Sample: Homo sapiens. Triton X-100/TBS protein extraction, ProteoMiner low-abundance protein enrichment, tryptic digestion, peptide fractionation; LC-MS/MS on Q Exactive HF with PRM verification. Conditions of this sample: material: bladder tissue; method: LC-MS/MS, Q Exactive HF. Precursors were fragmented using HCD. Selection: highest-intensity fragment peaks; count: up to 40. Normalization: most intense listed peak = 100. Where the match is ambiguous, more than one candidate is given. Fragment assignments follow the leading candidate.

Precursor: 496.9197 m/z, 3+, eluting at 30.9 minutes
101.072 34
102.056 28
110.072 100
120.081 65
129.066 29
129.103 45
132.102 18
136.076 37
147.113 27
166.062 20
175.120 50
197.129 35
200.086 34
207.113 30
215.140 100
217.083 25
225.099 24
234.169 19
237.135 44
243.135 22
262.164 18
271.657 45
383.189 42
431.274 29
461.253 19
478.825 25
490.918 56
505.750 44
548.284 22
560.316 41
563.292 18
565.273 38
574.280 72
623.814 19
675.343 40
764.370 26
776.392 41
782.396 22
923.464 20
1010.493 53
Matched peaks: immonium Q (101.072), a1+ (102.056), immonium H (110.072), immonium F (120.081), y1+ (175.120), a2+ (215.140), internal TD (217.083), internal HS (225.099), internal VH (237.135), b2+ (243.135), y4-H2O++ (271.657), y9+++ (383.189), y3+ (431.274), b4-H2O+ (461.253), p-H2O+++ (490.918), y8++ (505.750), b5-H2O+ (548.284), y4+ (560.316), y9-H2O++ (565.273), y9++ (574.280), y10++ (623.814), y5+ (675.343), y6+ (776.392), y7+ (923.464), y8+ (1010.493)
What it could be:
#1 EIVHSFTDEQKR (99%)
Modifications: none
Chemical formula: C64H101N19O22
Calculated mass: 1487.7369 Da
Error: +0.3 ppm
Explained intensity: 73%
Bond coverage: 9 of 11
From protein: Ubiquitin-protein ligase E3A (UBE3A, Q05086)
Position in protein: 792-803
Order not shown by the fragments: E1-I2, Q10-K11